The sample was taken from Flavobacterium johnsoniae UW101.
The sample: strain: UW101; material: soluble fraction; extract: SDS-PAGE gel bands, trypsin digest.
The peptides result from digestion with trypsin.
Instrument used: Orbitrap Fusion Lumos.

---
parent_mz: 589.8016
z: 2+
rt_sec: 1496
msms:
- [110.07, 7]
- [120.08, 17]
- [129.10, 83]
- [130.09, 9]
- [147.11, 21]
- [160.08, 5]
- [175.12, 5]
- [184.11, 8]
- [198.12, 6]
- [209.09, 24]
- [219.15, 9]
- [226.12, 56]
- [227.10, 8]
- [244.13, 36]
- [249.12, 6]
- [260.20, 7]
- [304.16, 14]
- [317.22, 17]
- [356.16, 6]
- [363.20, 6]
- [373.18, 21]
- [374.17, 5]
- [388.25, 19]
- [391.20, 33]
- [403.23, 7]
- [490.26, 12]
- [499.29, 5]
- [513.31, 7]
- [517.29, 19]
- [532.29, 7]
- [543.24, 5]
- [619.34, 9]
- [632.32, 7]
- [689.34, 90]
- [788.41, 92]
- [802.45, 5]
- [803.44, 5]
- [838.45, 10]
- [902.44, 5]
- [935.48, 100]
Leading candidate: DKFVGDEAGLK (0.99)
Modifications: none | Chemical formula: C52H83N13O18 | Theoretical neutral mass: 1177.5979 Da | Error: -7.8 ppm | Intensity explained: 84% | Cleavages seen: 10 of 10 | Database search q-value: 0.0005 | Protein match: Heat shock protein DnaJ domain protein (Fjoh_4342, A5FBR5) | Residues the ladder does not order: none
Peak labels: y1 at 147.11, y2 at 260.20, y3 at 317.22, y4 at 388.25, y5 at 517.29, y6 at 632.32, y7 at 689.34, y8 at 788.41, y9 at 935.48, y10 2+ at 532.29, b2 at 244.13, b3 at 391.20, b4 at 490.26, y1-H2O at 129.10, y1-NH3 at 130.09, y5-H2O at 499.29, b2-H2O at 226.12, b2-NH3 at 227.10, b3-H2O at 373.18, b3-NH3 at 374.17, a3 at 363.20, int. FVG at 304.16, imm(F) at 120.08